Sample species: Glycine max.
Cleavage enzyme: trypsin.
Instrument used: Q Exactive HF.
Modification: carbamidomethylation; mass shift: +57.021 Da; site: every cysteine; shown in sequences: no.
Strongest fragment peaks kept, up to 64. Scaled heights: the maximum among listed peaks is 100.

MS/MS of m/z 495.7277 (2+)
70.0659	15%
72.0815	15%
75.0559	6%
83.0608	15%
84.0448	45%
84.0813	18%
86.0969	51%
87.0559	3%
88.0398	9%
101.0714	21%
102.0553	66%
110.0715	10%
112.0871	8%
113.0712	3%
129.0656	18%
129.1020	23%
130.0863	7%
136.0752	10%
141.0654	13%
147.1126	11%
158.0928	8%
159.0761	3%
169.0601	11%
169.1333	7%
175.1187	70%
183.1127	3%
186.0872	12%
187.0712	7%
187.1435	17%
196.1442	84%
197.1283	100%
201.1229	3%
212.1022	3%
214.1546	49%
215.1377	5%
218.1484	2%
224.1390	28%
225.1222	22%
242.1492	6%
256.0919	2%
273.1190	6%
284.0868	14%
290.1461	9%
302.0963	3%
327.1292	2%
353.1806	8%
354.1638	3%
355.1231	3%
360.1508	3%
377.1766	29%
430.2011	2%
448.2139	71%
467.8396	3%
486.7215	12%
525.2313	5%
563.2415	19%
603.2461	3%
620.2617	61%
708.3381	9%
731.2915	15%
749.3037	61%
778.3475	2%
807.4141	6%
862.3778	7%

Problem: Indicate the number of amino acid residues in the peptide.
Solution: Number of residues: 9.

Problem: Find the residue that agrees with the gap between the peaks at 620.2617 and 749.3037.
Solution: The difference is 129.0420, which corresponds to glutamate (E), residue mass 129.0426.

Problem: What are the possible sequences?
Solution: QLEGDASDR
Confidence: very high
Other contenders: none close

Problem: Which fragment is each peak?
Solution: 84.0448 is Imm-E-18, 86.0969 is Imm-L/I, 88.0398 is Imm-D, 101.0714 is a1, 102.0553 is Imm-E, 112.0871 is Imm-R-17, 141.0654 is int. AS-18, 158.0928 is y1-17, 159.0761 is int. AS, 169.0601 is int. EG-18, 175.1187 is y1, 187.0712 is int. EG, 214.1546 is a2, 224.1390 is b2-18, 225.1222 is b2-17, 242.1492 is b2, 273.1190 is y2-17, 284.0868 is int. EGD-18, 290.1461 is y2, 302.0963 is int. EGD, 353.1806 is b3-18, 354.1638 is b3-17, 360.1508 is y3-17, 377.1766 is y3, 430.2011 is y4-18, 448.2139 is y4, 486.7215 is precursor-18(2+), 525.2313 is b5-18, 563.2415 is y5, 620.2617 is y6, 731.2915 is y7-18, 749.3037 is y7

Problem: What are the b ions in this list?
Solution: b2.

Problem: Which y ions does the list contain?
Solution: y1, y2, y3, y4, y5, y6 and y7.

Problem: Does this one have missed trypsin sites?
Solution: Missed sites: 0.

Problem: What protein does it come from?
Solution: Apyrase (LOC100787491, A0A368UGT8), residues 140 to 148.